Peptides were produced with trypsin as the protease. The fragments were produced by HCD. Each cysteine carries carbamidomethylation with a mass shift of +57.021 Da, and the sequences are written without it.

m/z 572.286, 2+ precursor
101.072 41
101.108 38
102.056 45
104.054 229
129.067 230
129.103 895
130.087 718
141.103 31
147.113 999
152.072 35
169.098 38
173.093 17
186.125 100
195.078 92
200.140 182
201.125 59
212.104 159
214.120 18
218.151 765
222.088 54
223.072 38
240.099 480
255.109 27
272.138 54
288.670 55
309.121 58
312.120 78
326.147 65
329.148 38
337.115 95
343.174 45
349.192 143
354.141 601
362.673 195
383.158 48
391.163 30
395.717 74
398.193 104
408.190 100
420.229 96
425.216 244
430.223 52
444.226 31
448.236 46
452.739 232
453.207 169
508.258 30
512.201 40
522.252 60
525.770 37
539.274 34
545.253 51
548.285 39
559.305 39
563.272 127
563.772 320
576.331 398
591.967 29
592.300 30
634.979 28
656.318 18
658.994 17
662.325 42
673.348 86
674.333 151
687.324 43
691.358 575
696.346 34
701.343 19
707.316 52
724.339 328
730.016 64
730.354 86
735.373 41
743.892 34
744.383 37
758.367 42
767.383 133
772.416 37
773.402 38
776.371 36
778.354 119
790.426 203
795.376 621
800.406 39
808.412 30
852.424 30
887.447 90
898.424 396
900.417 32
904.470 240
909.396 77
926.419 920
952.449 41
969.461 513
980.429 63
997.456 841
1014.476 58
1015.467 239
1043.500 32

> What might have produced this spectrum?
(pyro)-QQNVDRAMAK
Probability correct: 99%

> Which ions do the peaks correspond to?
147.113 is y1; 926.419 is b8; 129.103 is y1-H2O; 997.456 is b9; 218.151 is y2; 130.087 is y1-NH3; 795.376 is b7; 354.141 is b3; 691.358 is y6; 969.461 is a9; 240.099 is b2; 576.331 is y5; 898.424 is a8; 724.339 is b6; 563.772 is parent-NH3²⁺; 425.216 is a4; 904.470 is y8; 452.739 is y8²⁺; 104.054 is imm M; 790.426 is y7; 362.673 is b6²⁺; 200.140 is y2-H2O; 453.207 is b4; 212.104 is a2; 674.333 is y6-NH3; 349.192 is y3; 767.383 is a7; 778.354 is b7-NH3; 398.193 is b7²⁺; 186.125 is internal NV-CO; 420.229 is y4; 337.115 is b3-NH3; 887.447 is y8-NH3; 673.348 is y6-H2O; 909.396 is b8-NH3; 395.717 is y7²⁺; 326.147 is a3; 980.429 is b9-NH3; 201.125 is y2-NH3; 288.670 is y5²⁺; 272.138 is internal DR; 222.088 is b2-H2O; 707.316 is b6-NH3; 430.223 is internal RAMA; 343.174 is internal DRA; 101.072 is imm Q; 559.305 is y5-NH3; 329.148 is internal NVD; 101.108 is imm K; 773.402 is y7-NH3; 223.072 is b2-NH3; 772.416 is y7-H2O; 696.346 is a6; 444.226 is y8-NH3²⁺; 508.258 is y9-NH3²⁺; 214.120 is internal NV

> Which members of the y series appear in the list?
y1, y2, y3, y4, y5, y6, y7 and y8.

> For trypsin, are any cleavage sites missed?
1 left uncut: after R6.